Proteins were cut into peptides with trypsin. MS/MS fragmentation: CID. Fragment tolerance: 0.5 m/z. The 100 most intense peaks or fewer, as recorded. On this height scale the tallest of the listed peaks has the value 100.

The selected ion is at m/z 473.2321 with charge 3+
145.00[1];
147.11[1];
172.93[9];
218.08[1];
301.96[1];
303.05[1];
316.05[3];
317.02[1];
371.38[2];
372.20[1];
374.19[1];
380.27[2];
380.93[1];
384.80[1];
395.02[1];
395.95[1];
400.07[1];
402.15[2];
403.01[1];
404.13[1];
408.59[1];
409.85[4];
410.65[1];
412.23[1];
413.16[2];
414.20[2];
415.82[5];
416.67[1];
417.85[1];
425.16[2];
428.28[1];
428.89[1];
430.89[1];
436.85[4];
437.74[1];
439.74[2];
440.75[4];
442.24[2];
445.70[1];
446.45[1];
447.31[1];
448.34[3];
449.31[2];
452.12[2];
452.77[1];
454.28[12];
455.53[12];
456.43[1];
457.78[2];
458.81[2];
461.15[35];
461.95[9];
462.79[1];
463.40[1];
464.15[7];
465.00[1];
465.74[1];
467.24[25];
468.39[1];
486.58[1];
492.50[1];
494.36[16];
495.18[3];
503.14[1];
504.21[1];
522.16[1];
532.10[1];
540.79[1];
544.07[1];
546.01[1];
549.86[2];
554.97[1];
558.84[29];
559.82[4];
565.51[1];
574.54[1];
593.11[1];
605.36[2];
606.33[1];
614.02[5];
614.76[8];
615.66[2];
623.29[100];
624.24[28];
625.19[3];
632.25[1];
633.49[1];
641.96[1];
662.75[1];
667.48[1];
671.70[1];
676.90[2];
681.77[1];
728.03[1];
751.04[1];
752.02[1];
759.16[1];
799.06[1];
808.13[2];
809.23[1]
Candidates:
1. GDEEDLQKENIK (firm, 98%)
PTMs: none
Chemical formula: C58H96N16O25
Monoisotopic mass: 1416.6733 Da
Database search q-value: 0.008
Ions assigned:
ion	m/z
y(10)^2	623.29
y(9)^2	558.84
precursor-18^3	467.24
y(8)^2	494.36
y(11)^3	454.28
b(2)	172.93
y(10)-17^2 or y(10)-18^2	614.76
y(7)^2	436.85
y(9)-18^2	549.86
b(4)-18	413.16
y(6)^2	380.27